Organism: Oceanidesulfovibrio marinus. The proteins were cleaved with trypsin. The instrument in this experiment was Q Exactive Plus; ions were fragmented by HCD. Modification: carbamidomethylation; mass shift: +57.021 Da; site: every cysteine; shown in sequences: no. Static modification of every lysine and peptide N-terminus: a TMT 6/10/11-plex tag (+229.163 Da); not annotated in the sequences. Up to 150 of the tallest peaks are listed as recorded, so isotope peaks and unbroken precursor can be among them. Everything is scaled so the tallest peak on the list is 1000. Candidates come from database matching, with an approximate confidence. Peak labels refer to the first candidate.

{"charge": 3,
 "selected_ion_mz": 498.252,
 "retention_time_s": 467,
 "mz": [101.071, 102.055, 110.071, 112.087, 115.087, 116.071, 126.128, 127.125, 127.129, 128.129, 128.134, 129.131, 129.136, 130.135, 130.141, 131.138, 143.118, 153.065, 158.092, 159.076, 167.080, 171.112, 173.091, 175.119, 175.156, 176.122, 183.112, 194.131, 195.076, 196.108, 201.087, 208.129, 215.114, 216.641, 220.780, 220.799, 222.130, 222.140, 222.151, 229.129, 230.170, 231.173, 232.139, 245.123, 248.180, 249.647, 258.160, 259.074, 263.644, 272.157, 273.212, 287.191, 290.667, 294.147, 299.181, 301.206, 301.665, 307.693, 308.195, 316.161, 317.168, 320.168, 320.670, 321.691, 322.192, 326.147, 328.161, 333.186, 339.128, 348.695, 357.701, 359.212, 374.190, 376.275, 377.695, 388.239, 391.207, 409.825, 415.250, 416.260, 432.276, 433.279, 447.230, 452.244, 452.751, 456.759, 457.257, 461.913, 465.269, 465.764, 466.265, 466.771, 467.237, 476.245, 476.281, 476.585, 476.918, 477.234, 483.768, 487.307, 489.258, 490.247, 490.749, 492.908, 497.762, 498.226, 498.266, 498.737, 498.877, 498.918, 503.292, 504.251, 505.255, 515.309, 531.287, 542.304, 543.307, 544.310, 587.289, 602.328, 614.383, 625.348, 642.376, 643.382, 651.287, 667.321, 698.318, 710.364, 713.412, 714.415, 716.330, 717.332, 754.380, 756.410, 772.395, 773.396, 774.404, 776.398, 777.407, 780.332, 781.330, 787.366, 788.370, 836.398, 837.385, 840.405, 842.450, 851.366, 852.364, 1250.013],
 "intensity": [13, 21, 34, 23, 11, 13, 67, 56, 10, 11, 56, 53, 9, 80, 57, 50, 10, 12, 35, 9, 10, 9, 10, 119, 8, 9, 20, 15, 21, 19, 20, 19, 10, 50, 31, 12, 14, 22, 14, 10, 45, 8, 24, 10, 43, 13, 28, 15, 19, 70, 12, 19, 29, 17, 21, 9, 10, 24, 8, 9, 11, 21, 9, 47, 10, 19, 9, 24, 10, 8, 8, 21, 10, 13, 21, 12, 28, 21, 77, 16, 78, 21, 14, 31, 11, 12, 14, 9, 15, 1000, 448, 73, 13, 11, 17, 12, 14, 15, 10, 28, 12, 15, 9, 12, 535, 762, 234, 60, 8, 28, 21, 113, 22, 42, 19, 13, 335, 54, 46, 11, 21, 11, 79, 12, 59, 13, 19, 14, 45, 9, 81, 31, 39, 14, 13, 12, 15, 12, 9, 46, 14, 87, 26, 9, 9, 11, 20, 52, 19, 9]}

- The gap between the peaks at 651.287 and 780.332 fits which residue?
  The observed gap, 129.045, agrees with the residue mass of glutamate (E), 129.043.

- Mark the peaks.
  immonium Q = 101.071; immonium E = 102.055; immonium R-NH3 = 112.087; tag reporter = 126.128; tag reporter = 127.125; tag reporter = 127.129; tag reporter = 128.129; tag reporter = 128.134; tag reporter = 129.131; tag reporter = 129.136; tag reporter = 130.135; tag reporter = 130.141; tag reporter = 131.138; y1-NH3 = 158.092; y1 = 175.119; y1 iso1 = 176.122; y2-NH3 = 215.114; intact tag = 230.170; intact tag iso1 = 231.173; y2 = 232.139; b1 = 287.191; y6-CH4SO(2+) = 294.147; y3-NH3 = 316.161; y6(2+) = 326.147; y3 = 333.186; b2 = 415.250; y4 = 447.230; precursor-CH4SO(3+) = 476.918; y5 = 504.251; y5 iso1 = 505.255; a3 = 515.309; b3 = 543.307; b3 iso1 = 544.310; y6-CH4SO = 587.289; a4 = 614.383; b4-NH3 = 625.348; b4 = 642.376; b4 iso1 = 643.382; y6 = 651.287; b5 = 713.412; b5 iso1 = 714.415; y7-CH4SO = 716.330; y7-CH4SO iso1 = 717.332; y7 = 780.332; y7 iso1 = 781.330; y8-CH4SO = 787.366; y8-CH4SO iso1 = 788.370; b6 = 842.450; y8 = 851.366; y8 iso1 = 852.364

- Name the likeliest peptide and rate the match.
  1. GQQVAEM[Oxidation]GNTGR, 99%

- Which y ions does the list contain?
  y1, y2, y3, y4, y5, y6, y7 and y8.

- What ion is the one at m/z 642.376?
  m/z 642.376 is labelled b4, which refers to the first 4 residues (GQQV), charge 1+.

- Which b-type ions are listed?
  b1, b2, b3, b4, b5 and b6.

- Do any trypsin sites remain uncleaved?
  Zero missed sites.